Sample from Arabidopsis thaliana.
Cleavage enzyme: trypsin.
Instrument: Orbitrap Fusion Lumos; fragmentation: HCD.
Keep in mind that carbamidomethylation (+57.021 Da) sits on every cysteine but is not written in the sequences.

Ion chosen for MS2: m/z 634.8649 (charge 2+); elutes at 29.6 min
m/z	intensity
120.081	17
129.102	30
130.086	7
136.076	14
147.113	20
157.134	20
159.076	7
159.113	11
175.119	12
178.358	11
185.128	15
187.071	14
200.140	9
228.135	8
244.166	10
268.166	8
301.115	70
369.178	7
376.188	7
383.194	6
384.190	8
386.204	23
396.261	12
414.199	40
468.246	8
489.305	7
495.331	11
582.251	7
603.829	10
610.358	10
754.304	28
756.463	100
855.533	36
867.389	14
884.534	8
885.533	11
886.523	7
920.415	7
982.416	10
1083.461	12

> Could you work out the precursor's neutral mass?
The expression (m/z − 1.00728) × 2 evaluates to 1267.715 Da.

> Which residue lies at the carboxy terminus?
Lysine [K].

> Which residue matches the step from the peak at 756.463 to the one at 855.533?
The separation is 99.070, consistent with valine (V) at residue mass 99.068.

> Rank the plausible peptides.
DANIVPGIKVDK
How sure: confident
Runners-up: none

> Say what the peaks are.
129.102 y1-H2O+, 130.086 y1-NH3+, 147.113 y1+, 159.076 a2+, 187.071 b2+, 200.140 internal NI-CO, 228.135 internal NI, 268.166 internal PGI, 301.115 b3+, 386.204 a4+, 396.261 internal PGIK, 414.199 b4+, 489.305 y4+, 495.331 internal PGIKV, 610.358 internal PGIKVD, 756.463 y7+, 855.533 y8+

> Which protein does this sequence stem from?
Fructose-bisphosphate aldolase 3, chloroplastic (FBA3, Q9ZU52), residues 131 to 142 (not unique: other genes encoding it, 1).